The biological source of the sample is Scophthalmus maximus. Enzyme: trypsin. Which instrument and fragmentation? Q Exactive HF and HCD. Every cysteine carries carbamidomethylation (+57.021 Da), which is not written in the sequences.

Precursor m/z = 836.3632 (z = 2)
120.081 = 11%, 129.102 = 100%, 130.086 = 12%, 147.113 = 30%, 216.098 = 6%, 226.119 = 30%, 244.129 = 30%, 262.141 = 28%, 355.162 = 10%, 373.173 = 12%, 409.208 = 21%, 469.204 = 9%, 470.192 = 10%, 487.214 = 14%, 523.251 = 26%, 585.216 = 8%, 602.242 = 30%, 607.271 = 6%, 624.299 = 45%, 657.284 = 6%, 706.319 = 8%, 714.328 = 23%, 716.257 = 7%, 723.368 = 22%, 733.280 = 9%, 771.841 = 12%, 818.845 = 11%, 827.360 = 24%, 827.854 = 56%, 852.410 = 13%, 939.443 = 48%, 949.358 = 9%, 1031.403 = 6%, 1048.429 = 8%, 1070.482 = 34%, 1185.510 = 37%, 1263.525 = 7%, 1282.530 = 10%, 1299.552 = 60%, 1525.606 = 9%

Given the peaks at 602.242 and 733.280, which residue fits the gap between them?
The difference is 131.038, which corresponds to methionine (M), residue mass 131.040.

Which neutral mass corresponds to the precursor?
Neutral mass: 1670.712 Da; formula: (m/z − 1.00728) × 2.

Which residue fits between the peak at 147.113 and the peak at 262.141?
The residue matching the gap of 115.028 is aspartate (D), residue mass 115.027.

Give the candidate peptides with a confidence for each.
[Acetyl]-SDKNDMSEVTNFDK
P(correct): 99%

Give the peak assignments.
120.081 imm. F, 129.102 y1-18, 130.086 y1-17, 147.113 y1, 216.098 int(TN), 244.129 y2-18, 262.141 y2, 355.162 b3-18, 373.173 b3, 409.208 y3, 469.204 b4-18, 470.192 b4-17, 487.214 b4, 523.251 y4, 585.216 b5-17, 602.242 b5, 607.271 y5-17, 624.299 y5, 714.328 y12^2+, 716.257 b6-17, 723.368 y6, 733.280 b6, 771.841 y13^2+, 827.360 precursor-18^2+, 827.854 precursor-17^2+, 852.410 y7, 939.443 y8, 949.358 b8, 1031.403 b9-17, 1048.429 b9, 1070.482 y9, 1185.510 y10, 1263.525 b11, 1282.530 y11-17, 1299.552 y11, 1525.606 b13

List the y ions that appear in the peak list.
y1, y2, y3, y4, y5, y6, y7, y8, y9, y10, y11, y12 and y13.

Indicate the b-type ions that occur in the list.
b3, b4, b5, b6, b8, b9, b11 and b13.

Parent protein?
Thymosin beta 4 (SMAX5B_022034, A0A2U9AWL8), residues 38 to 51; number of other genes with the same peptide: 2.

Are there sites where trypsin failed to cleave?
1 missed: after K3.